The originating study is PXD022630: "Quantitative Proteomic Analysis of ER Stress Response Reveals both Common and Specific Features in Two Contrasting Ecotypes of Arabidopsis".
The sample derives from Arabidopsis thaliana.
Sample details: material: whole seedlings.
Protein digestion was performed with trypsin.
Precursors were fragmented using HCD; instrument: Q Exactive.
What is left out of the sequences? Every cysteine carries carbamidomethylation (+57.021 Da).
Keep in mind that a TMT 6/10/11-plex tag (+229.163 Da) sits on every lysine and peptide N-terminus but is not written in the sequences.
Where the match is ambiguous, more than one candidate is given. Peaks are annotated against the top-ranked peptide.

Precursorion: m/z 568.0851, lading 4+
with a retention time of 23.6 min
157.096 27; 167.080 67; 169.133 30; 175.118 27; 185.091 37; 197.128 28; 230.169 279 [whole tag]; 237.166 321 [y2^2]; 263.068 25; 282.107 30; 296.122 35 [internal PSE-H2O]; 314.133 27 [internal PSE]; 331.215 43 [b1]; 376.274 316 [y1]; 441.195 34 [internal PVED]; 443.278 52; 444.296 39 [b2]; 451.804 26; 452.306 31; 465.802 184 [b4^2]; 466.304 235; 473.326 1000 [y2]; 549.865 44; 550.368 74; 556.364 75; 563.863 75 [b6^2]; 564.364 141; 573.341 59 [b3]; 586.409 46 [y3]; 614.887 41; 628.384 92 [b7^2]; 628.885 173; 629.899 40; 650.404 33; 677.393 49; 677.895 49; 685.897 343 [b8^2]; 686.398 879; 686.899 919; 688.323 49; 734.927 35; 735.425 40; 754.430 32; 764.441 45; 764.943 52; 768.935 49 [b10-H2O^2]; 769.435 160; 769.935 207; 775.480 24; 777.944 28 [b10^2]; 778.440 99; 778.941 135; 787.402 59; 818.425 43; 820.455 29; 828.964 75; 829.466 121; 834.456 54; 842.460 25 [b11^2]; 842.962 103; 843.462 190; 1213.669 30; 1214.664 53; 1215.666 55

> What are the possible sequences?
TIEKPVEDPSELPK (confident)
Probable second peptide in the scan: GGVIM(ox)DVVNAEQAR, charge 3, m/z 568.63; its peaks: y1 at 175.118; b3 at 443.278; b4 at 556.364; y6 at 688.323; y7 at 787.402; b6 at 818.425